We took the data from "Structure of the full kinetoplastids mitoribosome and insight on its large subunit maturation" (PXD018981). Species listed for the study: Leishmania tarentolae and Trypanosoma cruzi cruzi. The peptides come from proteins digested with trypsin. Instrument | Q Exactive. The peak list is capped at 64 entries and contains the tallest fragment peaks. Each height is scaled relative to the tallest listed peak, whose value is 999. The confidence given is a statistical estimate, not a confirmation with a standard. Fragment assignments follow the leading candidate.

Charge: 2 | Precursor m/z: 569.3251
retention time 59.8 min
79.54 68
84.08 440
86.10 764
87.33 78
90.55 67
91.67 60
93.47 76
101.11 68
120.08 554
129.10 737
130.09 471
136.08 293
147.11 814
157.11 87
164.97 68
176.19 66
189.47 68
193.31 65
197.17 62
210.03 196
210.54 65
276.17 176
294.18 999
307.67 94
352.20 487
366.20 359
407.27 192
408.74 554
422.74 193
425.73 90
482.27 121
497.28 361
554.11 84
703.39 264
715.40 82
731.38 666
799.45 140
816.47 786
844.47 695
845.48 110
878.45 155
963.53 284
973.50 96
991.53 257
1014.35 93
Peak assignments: y1 +K (147.11), y2 +F (294.18), y3 +I (407.27), b4 (497.28), b6 +AY (731.38), b6^2+ (366.20), b7 +I (844.47), b7^2+ (422.74), b8 +F (991.53), y1-H2O (129.10), y1-NH3 (130.09), y2-H2O (276.17), y8-H2O (963.53), y8-H2O^2+ (482.27), a6 (703.39), a7 (816.47), imm K-NH3 (84.08), imm L/I (86.10), imm K (101.11), imm F (120.08), imm Y (136.08)
Likeliest peptide: RKPDAYIFK 98%
Monoisotopic mass: 1136.6342 Da
Mass error: +1.2 ppm
Share of listed intensity explained: 76%
Backbone bonds with an ion: 4 of 8
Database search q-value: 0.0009